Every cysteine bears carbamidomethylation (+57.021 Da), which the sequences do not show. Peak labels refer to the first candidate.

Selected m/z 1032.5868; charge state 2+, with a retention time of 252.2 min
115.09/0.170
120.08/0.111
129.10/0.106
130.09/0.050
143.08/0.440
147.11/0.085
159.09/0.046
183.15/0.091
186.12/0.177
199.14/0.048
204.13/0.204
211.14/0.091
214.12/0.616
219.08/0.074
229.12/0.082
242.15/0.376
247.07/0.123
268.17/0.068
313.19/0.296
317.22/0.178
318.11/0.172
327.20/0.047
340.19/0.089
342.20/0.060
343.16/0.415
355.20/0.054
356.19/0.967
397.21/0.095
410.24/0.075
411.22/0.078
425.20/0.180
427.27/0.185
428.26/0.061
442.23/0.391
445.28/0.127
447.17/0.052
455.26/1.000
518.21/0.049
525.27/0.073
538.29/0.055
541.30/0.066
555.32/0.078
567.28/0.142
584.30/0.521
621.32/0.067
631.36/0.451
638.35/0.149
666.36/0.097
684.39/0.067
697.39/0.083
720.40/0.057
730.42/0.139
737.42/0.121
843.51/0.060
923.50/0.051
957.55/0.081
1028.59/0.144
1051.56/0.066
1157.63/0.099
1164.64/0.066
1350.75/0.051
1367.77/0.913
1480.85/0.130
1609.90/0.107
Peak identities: 147.11 y1; 204.13 y2; 317.22 y3; 445.28 y4; 631.36 y5; 730.42 y6; 843.51 y7; 957.55 y8; 1028.59 y9; 1157.63 y10; 1367.77 y12; 684.39 y12^2; 1480.85 y13; 1609.90 y14; 143.08 b1; 242.15 b2; 356.19 b3; 455.26 b4; 584.30 b5; 697.39 b6; 129.10 y1-H2O; 130.09 y1-NH3; 186.12 y2-H2O; 427.27 y4-H2O; 1350.75 y12-NH3; 567.28 b5-NH3; 115.09 a1; 183.15 int. LP-CO; 211.14 int. LP; 214.12 int. VN; 229.12 int. VE; 313.19 int. VNV; 327.20 int. NLV; 340.19 int. ELP; 342.20 int. VEL; 343.16 int. NVE; 411.22 int. PIEA; 442.23 int. VNVE; 525.27 int. PIEAN; 638.35 int. PIEANL; 159.09 imm(W)
Leading candidate: [Carbamyl]-VVNVELPIEANLVWQLGK
Confidence: very likely, 90%
Modifications: carbamylation on the N-terminus
Calculated mass: 2063.1415 Da
Explained intensity: 84%
From protein: Heat shock protein 105 kDa (HSPH1, Q92598)
Location: 591-608
Organism: Homo sapiens
Observed mass: 2063.159 Da
Order taken from the database: P7-I8

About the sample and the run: The biological material was derived from Homo sapiens. Protein cleavage by trypsin. The peptide ions were fragmented by HCD.